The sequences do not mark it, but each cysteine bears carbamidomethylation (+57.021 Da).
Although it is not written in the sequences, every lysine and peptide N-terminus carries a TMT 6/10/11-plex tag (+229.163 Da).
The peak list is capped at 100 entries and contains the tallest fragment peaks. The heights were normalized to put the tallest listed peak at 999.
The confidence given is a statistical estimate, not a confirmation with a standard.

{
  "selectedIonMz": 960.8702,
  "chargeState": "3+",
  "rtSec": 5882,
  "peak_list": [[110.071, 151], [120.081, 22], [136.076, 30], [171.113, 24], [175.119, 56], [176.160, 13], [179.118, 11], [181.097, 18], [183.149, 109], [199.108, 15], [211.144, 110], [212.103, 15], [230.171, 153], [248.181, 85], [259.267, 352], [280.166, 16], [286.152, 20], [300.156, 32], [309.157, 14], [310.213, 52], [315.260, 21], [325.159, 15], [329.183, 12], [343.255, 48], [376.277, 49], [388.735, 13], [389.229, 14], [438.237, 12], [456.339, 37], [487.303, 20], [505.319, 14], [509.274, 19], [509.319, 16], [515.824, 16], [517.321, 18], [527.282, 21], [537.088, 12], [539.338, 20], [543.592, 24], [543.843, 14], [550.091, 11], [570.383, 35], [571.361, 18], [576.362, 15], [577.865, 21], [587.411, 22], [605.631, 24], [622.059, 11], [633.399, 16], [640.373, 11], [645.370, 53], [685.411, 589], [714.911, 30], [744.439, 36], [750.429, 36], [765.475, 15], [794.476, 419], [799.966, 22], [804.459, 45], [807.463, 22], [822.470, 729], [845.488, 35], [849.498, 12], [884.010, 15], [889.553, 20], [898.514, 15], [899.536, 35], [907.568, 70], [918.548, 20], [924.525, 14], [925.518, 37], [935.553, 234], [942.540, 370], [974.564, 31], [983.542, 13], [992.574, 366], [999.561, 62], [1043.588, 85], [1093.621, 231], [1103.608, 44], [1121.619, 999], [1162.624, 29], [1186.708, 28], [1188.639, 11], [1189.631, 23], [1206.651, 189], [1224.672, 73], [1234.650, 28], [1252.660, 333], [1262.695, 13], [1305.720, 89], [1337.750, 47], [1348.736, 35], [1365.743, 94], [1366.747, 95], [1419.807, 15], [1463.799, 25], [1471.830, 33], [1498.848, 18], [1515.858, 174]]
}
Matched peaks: 110.071 H immonium, 136.076 Y immonium, 171.113 internal-LG, 175.119 y1, 181.097 internal-TP-H2O, 183.149 internal-LP-CO, 199.108 internal-TP, 211.144 internal-LP, 230.171 cleaved tag, 286.152 y2-NH3, 300.156 internal-LGE, 310.213 internal-PIV, 315.260 a1, 329.183 internal-VGTA, 343.255 b1, 456.339 b2, 487.303 y4, 527.282 internal-PTVGTA, 570.383 b3, 645.370 y6, 685.411 b4, 744.439 y7, 794.476 a5, 804.459 b5-H2O, 822.470 b5, 845.488 y8, 924.525 y9-H2O, 925.518 y9-NH3, 935.553 b6, 942.540 y9, 974.564 b7-H2O, 992.574 b7, 1043.588 y10, 1093.621 a8, 1103.608 b8-H2O, 1121.619 b8, 1188.639 y11-H2O, 1189.631 y11-NH3, 1206.651 y11, 1224.672 a9, 1234.650 b9-H2O, 1252.660 b9, 1305.720 y12, 1337.750 a10, 1365.743 b10, 1366.747 b10 M+1, 1515.858 y14
Shortlist:
  LLNDHLGEMLPIVYTPTVGTAIQR - 0.99
PTMs: only the fixed ones
Matched intensity: 81%
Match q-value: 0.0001
From protein: NAD-dependent malic enzyme 3 (malS, O34389)
Protein's organism: Bacillus subtilis
Precursor neutral mass: 2879.589 Da

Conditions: Taxonomy: Bacillus subtilis PY79. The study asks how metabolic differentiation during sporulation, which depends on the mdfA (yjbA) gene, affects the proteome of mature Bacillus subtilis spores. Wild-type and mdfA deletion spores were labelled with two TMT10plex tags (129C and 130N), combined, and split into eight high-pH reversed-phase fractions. Recorded for this sample: strain: PY79; material: mature spores; extract: high pH reversed-phase peptide fraction; fraction: 6. Proteolytic enzyme: trypsin. Data acquired on Orbitrap Fusion.